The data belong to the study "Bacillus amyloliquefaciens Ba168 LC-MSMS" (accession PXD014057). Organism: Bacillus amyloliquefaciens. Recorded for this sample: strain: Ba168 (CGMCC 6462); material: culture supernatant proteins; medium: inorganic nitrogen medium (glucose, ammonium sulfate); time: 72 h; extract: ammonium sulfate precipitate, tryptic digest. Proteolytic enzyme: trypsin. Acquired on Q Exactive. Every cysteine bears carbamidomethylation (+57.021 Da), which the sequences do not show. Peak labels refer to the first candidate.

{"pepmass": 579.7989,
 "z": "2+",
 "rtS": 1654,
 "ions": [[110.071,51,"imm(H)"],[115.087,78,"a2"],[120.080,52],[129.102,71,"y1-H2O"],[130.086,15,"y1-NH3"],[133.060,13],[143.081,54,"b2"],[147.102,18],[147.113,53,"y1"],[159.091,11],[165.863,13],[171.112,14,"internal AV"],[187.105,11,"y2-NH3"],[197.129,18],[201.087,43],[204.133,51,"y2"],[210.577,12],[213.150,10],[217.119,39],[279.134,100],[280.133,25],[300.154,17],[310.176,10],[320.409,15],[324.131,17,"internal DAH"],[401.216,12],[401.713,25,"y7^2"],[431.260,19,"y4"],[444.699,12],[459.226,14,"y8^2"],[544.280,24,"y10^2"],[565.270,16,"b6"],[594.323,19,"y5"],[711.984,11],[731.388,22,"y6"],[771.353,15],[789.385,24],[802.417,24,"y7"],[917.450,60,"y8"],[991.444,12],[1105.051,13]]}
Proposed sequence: AAVDAHYNLGK
Reliability: 99%
Mods: none | Formula: C51H79N15O16 | Bond coverage: 9 of 10 | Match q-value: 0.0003 | Order not fixed by the main ion series: N8-L9